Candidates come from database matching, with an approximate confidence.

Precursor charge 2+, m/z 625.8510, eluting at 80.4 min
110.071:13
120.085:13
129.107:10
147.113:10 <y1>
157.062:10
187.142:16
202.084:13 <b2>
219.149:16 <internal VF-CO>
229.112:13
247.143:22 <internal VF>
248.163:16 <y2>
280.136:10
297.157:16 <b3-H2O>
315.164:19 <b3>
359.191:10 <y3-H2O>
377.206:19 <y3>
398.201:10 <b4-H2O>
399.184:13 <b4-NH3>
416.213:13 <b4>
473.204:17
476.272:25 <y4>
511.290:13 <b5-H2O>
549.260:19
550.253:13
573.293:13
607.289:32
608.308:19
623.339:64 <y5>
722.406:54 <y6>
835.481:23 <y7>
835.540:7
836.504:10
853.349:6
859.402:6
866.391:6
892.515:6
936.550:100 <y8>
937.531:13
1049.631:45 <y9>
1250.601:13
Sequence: NSLTLVFVETK
Confidence: 99%
Calculated mass: 1249.6918 Da
Explained intensity: 65%
Cleavages seen: 9 of 10
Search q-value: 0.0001
Observed mass: 1249.687 Da
Residues the ladder does not order: N1-S2

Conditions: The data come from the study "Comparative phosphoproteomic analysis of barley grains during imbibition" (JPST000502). Embryos from imbibed half-grains were extracted in 8 M urea, digested with Lys-C and trypsin, and SDB-XC desalted. Phosphopeptides were enriched by HAMMOC titania tips and analysed by LC-MS/MS on a TripleTOF 5600. Conditions of this sample: organism: Hordeum vulgare; strain: Golden Promise; material: embryo; extract: phosphopeptide enrichment (HAMMOC, titania). Protease for the digest: trypsin. Instrument used: TripleTOF 5600.